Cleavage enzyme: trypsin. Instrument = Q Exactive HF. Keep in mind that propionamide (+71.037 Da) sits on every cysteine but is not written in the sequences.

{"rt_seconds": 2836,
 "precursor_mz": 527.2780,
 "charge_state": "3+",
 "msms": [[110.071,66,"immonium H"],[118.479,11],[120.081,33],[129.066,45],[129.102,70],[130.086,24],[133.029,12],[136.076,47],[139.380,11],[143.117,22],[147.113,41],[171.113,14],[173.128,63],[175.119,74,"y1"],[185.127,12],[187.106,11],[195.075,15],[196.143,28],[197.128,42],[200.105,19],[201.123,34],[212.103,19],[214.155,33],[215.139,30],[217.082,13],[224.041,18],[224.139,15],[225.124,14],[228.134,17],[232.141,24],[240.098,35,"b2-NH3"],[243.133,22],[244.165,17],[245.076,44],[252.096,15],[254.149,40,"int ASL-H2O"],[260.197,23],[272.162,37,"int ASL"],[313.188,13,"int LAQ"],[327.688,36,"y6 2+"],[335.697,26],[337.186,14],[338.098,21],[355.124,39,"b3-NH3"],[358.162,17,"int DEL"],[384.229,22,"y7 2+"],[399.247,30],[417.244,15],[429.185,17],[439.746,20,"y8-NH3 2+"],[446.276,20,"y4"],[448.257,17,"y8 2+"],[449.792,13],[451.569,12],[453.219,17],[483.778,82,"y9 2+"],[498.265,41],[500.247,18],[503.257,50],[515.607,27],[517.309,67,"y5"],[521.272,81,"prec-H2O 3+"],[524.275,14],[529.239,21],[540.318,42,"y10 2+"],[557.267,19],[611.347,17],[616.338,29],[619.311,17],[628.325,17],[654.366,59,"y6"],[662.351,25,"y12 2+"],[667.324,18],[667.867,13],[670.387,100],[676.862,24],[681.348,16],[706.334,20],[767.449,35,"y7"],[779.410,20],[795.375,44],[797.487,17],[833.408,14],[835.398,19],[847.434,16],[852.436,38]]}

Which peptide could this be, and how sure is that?
QQDELAQLHASLAR 99%

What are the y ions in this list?
y1, y4, y5, y6, y7, y8, y9, y10 and y12.

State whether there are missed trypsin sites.
No, none.

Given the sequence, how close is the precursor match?
The m/z should be 527.2777 in theory, so the error is +0.5 ppm.